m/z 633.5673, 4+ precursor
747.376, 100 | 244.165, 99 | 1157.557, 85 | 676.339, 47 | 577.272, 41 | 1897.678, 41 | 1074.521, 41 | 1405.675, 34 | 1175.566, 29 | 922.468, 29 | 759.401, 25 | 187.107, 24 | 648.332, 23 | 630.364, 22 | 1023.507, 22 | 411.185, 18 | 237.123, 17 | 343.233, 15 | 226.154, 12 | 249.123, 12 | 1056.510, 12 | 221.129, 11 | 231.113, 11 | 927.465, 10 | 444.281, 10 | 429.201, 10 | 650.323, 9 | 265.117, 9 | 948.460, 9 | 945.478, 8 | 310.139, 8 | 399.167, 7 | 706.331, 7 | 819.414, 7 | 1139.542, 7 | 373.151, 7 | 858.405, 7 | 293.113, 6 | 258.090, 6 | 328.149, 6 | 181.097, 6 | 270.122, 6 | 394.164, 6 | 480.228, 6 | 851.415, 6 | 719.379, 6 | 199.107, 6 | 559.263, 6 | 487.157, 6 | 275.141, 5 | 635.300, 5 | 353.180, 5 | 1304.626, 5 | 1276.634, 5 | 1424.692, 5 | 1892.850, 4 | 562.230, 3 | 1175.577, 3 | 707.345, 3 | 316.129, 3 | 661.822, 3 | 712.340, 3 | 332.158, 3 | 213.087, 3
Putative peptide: SVPPSASHVAPTETFTYEWTVPK
ID confidence: 90%
Other contenders: nothing close
Mods: none
Theoretical neutral mass: 2530.2380 Da
Precursor mass error: +0.8 ppm
Backbone bonds with an ion: 8 of 22
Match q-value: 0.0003
Species: Homo sapiens
Measured neutral mass: 2530.240 Da
Peak assignments: 187.11 b2; 226.15 y2-H2O; 244.17 y2; 310.14 internal-PTE-H2O; 328.15 internal-PTE; 343.23 y3; 353.18 internal-PPSA; 429.20 internal-PTET; 444.28 y4; 577.27 internal-PPSASH; 630.36 y5; 759.40 y6; 922.47 y7; 1023.51 y8

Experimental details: The sample originates from Homo sapiens. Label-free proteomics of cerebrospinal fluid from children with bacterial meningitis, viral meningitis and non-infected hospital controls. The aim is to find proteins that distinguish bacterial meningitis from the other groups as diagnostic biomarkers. Conditions of this sample: material: cerebrospinal fluid. Protein digestion was performed with trypsin. Data acquired on Q Exactive. Where isotope peaks gave a fragment's charge, it was converted to its singly charged m/z.